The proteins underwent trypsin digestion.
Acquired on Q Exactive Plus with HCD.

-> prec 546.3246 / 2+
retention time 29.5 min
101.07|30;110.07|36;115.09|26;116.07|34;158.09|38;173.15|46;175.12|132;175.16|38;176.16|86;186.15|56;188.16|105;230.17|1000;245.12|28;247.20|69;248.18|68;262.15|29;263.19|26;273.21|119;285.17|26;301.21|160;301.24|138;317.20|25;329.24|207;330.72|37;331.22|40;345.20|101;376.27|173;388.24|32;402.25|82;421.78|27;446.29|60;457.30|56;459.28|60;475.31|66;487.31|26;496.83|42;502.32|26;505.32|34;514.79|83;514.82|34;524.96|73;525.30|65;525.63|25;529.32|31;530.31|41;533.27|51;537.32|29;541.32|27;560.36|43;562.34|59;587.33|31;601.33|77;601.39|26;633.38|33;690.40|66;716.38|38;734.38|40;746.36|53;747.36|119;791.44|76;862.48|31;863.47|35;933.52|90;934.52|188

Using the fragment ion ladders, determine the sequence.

The precursor at m/z 546.3246, charge 2+, has a neutral mass of 1090.635 Da.

y series | from C-terminus | start H2O + H+ (19.018):
y1 376.27: +357.25 = K(+229.16)
y2 505.32: +129.05 = E
y3 562.34: +57.02 = G
y4 633.38: +71.04 = A
y5 690.40: +57.02 = G
y6 791.44: +101.04 = T
Delta mass, final y ion to intact peptide (MH+): 300.20 = A with the terminal +229.16

From a start of one proton (1.007), the b ions read from the N-terminal end:
b1 301.21: +300.20 = A with the terminal +229.16
b2 402.25: +101.04 = T
b3 459.28: +57.03 = G
b4 530.31: +71.03 = A
b5 587.33: +57.02 = G
b6 716.38: +129.05 = E
Going from the last b ion to the whole peptide (MH+ minus water): 357.25 = K(+229.16)

The matching peptide is (+229.16)-ATGAGEK(+229.16); 1090.639 Da is its calculated mass.

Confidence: secure, 99%
Fragment assignments:
376.27: y1
505.32: y2
562.34: y3
633.38: y4
690.40: y5
791.44: y6
301.21: b1
402.25: b2
459.28: b3
530.31: b4
587.33: b5
716.38: b6
487.31: y2-18
273.21: a1
502.32: a4
537.32: precursor-18(2+)
230.17: intact tag